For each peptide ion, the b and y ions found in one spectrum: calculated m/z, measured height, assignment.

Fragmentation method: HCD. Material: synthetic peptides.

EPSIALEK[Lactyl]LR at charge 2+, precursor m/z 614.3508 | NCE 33
(175.119, 127) (y1+), (227.103, 17) (b2+), (288.203, 55) (y2+), (314.135, 17) (b3+), (427.219, 8) (b4+),
(488.319, 138) (y3+), (498.256, 9) (b5+), (549.830, 19) (y9++), (617.362, 325) (y4+), (730.446, 539) (y5+),
(801.483, 1000) (y6+), (914.567, 93) (y7+), (1001.599, 245) (y8+)

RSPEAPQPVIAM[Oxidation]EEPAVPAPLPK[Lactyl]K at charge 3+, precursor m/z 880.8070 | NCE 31
(147.113, 119) (y1+), (244.140, 72) (b2+), (319.666, 12) (b6++), (327.713, 32) (y5++), (347.229, 57) (y2+),
(383.696, 106) (b7++), (411.758, 86) (y7++), (432.222, 88) (b8++), (444.282, 1000) (y3+), (470.236, 156) (b4+),
(481.756, 118) (b9++), (538.298, 36) (b10++), (541.273, 154) (b5+), (545.337, 17) (y10++), (557.366, 53) (y4+),
(573.817, 48) (b11++), (638.326, 85) (b6+), (647.335, 72) (b12++), (654.419, 316) (y5+), (711.856, 18) (b13++),
(725.456, 58) (y6+), (766.384, 420) (b7+), (776.377, 34) (b14++), (822.508, 729) (y7+), (863.437, 81) (b8+),
(889.492, 10) (y16++), (909.956, 17) (b17++), (921.577, 42) (y8+), (962.505, 293) (b9+), (992.614, 34) (y9+),
(1002.048, 15) (y18++), (1050.574, 25) (y19++), (1075.589, 197) (b10+), (1089.667, 555) (y10+), (1146.627, 58) (b11+),
(1199.140, 5) (y22++), (1218.709, 50) (y11+), (1293.662, 17) (b12+), (1347.752, 54) (y12+), (1422.705, 32) (b13+),
(1551.747, 85) (b14+), (1565.824, 53) (y14+), (1818.906, 25) (b17+), (1875.030, 11) (y17+)

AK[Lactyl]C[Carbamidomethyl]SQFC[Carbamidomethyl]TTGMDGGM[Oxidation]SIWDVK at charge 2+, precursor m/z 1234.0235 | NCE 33
(147.113, 276) (y1+), (246.181, 596) (y2+), (272.160, 1000) (b2+), (361.208, 259) (y3+), (547.287, 609) (y4+),
(660.372, 126) (y5+), (747.404, 157) (y6+), (1008.482, 230) (y9+), (1123.509, 100) (y10+), (1311.571, 102) (y12+)

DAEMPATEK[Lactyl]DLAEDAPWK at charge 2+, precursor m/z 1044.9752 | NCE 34
(147.113, 61) (y1+), (187.071, 758) (b2+), (316.114, 1000) (b3+), (333.192, 121) (y2+), (430.245, 588) (y3+),
(447.154, 43) (b4+), (501.282, 365) (y4+), (544.207, 11) (b5+), (615.244, 15) (b6+), (616.309, 149) (y5+),
(716.292, 11) (b7+), (737.857, 10) (y12++), (745.352, 174) (y6+), (816.389, 230) (y7+), (821.902, 136) (y14++),
(887.422, 23) (y15++), (929.473, 150) (y8+), (1044.500, 239) (y9+), (1244.616, 190) (y10+), (1373.658, 113) (y11+),
(1474.706, 144) (y12+), (1545.743, 74) (y13+), (1642.796, 335) (y14+)

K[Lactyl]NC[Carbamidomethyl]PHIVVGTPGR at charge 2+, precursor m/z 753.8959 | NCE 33
(175.119, 336) (y1+), (315.166, 397) (b2+), (329.193, 309) (y3+), (468.275, 196) (y9++), (487.262, 436) (y5+),
(516.801, 244) (y10++), (586.331, 442) (y6+), (653.838, 112) (y12++), (685.399, 678) (y7+), (798.483, 370) (y8+),
(935.542, 105) (y9+), (1032.595, 1000) (y10+), (1077.551, 100) (b9+)